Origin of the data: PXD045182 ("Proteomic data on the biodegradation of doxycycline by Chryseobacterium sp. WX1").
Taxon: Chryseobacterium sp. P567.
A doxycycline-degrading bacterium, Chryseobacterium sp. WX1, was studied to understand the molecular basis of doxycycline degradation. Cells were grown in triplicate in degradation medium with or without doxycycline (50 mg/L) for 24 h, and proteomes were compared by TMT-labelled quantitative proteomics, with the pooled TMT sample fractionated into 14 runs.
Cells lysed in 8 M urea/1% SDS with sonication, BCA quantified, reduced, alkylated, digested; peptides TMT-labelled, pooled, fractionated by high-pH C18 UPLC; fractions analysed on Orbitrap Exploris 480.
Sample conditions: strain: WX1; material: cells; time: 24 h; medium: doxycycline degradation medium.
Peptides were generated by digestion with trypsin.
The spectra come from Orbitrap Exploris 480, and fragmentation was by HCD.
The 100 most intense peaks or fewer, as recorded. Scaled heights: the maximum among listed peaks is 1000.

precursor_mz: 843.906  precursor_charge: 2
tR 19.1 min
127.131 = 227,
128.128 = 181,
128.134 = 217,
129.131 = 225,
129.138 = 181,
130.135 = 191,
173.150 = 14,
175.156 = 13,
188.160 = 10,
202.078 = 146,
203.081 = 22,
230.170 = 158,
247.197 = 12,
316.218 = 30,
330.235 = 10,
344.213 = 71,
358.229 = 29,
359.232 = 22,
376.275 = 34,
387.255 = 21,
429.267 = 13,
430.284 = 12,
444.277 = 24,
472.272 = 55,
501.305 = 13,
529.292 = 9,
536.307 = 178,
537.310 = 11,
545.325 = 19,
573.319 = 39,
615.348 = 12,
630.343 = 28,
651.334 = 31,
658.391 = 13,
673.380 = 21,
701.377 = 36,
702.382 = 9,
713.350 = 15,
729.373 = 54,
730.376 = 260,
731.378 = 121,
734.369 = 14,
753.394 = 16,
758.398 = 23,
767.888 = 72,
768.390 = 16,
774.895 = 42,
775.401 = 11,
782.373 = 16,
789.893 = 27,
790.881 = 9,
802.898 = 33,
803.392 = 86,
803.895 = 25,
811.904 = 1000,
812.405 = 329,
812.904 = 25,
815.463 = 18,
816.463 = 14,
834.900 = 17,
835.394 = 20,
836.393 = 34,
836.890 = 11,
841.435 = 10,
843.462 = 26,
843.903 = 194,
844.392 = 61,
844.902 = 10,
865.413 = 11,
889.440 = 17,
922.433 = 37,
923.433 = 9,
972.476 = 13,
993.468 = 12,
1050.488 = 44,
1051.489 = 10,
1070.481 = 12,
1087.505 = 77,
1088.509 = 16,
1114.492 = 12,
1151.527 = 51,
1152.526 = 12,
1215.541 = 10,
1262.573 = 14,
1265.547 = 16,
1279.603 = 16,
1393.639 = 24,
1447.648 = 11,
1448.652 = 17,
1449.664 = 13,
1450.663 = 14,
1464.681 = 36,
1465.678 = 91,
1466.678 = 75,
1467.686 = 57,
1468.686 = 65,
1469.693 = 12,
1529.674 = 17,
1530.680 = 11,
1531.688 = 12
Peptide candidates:
1. [+229.1629]-NQTGAGMM[+15.9949]DC[+57.0215]K[+229.1629]: toss-up, 50%
2. [+229.1629]-NQTGAGM[+15.9949]MDC[+57.0215]K[+229.1629]: toss-up, 45%
Neutral mass: 1685.797 Da
Fragment matches (top candidate):
127.13 tag reporter
128.13 tag reporter
128.13 tag reporter
129.13 tag reporter
129.14 tag reporter
130.14 tag reporter
230.17 intact tag
316.22 a1
344.21 b1
376.28 y1
444.28 a2
472.27 b2
536.31 y2
537.31 y2+i
545.33 a3
573.32 b3
630.34 b4
651.33 y3
673.38 a5
701.38 b5
702.38 b5+i
734.37 y4-CH4SO
758.40 b6
811.90 parent-CH4SO²⁺
812.41 parent-CH4SO²⁺+i
812.90 parent-CH4SO²⁺+2i
834.90 parent-H2O²⁺
835.39 parent-NH3²⁺
843.90 parent²⁺
865.41 y5-CH4SO
889.44 b7
922.43 y6-CH4SO
923.43 y6-CH4SO+i
972.48 b8-CH4SO
993.47 y7-CH4SO
1050.49 y8-CH4SO
1051.49 y8-CH4SO+i
1087.51 b9-CH4SO
1088.51 b9-CH4SO+i
1114.49 y8
1215.54 y9
1279.60 y10-CH4SO